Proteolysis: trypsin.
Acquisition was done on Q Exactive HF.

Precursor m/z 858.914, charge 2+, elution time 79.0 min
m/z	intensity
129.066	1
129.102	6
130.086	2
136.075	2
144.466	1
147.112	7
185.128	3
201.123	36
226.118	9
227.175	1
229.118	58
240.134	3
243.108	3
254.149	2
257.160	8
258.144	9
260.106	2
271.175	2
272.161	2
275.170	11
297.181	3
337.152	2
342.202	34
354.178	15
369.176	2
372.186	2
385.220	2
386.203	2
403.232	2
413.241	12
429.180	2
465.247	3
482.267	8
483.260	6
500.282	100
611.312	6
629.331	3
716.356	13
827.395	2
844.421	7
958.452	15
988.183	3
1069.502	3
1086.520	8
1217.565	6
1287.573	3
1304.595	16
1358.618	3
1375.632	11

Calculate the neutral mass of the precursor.
1715.813 Da, i.e. (m/z − 1.00728) × 2.

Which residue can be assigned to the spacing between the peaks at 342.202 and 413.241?
For a gap of 71.039, the match is alanine (A), with residue mass 71.037.

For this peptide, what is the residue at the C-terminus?
Residue: lysine (K).

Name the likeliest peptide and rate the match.
- DLLASMQNQSEPQQK (very strong)

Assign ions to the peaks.
129.102: y1-H2O
130.086: y1-NH3
147.112: y1
185.128: internal LA
201.123: a2
226.118: internal PQ
227.175: internal LL
229.118: b2
243.108: internal QN
254.149: internal LAS-H2O
257.160: y2-H2O
258.144: y2-NH3
260.106: internal MQ
272.161: internal LAS
275.170: y2
342.202: b3
354.178: internal PQQ
385.220: y3-H2O
386.203: y3-NH3
403.232: y3
413.241: b4
482.267: b5-H2O
483.260: y4-NH3
500.282: y4
611.312: y5-H2O
629.331: y5
716.356: y6
827.395: y7-NH3
844.421: y7
958.452: y8
1069.502: y9-NH3
1086.520: y9
1217.565: b11
1287.573: y11-NH3
1304.595: y11
1358.618: y12-NH3
1375.632: y12

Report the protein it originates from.
26S proteasome non-ATPase regulatory subunit 4 homolog (LOC100803975, I1LI24), residues 379 to 393 (other genes whose proteins hold it: 2).

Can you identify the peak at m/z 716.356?
m/z 716.356 represents y6, namely the last 6 residues (SEPQQK), charge 1+.

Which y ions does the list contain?
y1, y2, y3, y4, y5, y6, y7, y8, y9, y11 and y12.